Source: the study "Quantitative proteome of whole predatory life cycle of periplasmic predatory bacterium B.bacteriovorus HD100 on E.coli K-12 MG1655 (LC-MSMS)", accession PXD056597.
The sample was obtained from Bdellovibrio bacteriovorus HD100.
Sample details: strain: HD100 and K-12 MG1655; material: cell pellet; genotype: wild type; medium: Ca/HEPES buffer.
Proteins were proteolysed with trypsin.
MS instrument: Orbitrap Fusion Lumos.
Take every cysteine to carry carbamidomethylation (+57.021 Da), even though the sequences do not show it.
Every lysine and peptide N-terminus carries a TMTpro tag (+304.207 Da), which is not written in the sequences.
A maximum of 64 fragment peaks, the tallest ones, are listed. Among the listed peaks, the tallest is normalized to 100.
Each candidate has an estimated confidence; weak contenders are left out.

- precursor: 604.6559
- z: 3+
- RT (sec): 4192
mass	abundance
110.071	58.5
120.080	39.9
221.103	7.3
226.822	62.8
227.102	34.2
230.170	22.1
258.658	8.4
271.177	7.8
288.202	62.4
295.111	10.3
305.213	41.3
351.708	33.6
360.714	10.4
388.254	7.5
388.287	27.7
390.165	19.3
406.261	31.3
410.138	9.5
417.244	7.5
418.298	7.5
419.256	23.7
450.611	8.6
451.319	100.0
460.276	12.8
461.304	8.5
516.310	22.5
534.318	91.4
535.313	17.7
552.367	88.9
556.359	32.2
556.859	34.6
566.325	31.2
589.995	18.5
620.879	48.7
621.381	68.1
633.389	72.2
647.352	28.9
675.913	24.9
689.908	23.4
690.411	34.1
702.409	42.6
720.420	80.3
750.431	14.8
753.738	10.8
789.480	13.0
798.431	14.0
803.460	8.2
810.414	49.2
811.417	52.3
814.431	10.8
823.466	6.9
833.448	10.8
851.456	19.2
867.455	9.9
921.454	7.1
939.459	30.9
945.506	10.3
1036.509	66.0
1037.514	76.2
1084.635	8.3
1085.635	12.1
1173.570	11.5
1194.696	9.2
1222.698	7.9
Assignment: TQVSMFDM(+15.99)TK (75%); else TQVSM(+15.99)FDMTK (20%)
The peaks do not settle the modification site.
Measured neutral mass: 1810.946 Da
Interpreted peaks, taking the likeliest candidate:
F immonium	120.080
tag ion	305.213
b1	406.261
int(FDM(+15.99))	410.138
y1	451.319
b2-H2O	516.310
b2	534.318
y2	552.367
b3	633.389
b4-H2O	702.409
b4	720.420
y4-CH4SO	750.431
y4	814.431
a5	823.466
b5-H2O	833.448
b5	851.456
Probable co-eluting peptide: NFLKEHPEYMVELR (4+), giving y2 288.202, y3 417.244, b2 566.325, y5 647.352, y6 810.414, y7 939.459, y8 1036.509, y9 1173.570